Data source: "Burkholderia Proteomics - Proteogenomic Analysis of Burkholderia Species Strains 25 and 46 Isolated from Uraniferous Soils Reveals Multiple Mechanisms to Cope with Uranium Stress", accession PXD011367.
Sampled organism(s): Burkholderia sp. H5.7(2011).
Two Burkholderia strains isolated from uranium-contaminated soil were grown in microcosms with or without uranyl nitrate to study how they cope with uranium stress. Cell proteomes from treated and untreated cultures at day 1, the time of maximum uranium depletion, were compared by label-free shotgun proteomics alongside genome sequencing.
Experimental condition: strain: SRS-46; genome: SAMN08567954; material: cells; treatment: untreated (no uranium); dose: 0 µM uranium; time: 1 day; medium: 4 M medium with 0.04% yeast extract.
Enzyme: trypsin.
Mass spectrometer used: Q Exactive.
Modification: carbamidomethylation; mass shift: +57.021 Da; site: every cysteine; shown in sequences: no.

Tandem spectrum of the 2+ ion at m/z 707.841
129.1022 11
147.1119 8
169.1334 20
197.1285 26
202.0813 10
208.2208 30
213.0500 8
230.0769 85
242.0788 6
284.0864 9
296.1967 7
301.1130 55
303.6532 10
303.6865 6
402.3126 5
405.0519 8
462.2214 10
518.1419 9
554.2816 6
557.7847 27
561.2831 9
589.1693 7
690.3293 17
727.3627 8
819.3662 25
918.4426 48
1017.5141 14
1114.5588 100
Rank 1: NDAPVVEEVAEDK, probability 99%
PTMs: none
Monoisotopic mass: 1413.6624 Da
Bond coverage: 9 of 12
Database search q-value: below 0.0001
Measured neutral mass: 1413.667 Da
Stretches of unproven order: N1-D2, A10-D12
Fragment assignments:
mz,ion
147.1119,y1
462.2214,y4
561.2831,y5
690.3293,y6
819.3662,y7
918.4426,y8
1017.5141,y9
1114.5588,y10
557.7847,y10++
230.0769,b2
301.1130,b3
129.1022,y1-H2O
213.0500,b2-NH3
284.0864,b3-NH3
202.0813,a2
169.1334,internal PV-CO
197.1285,internal PV
296.1967,internal PVV
554.2816,internal PVVEE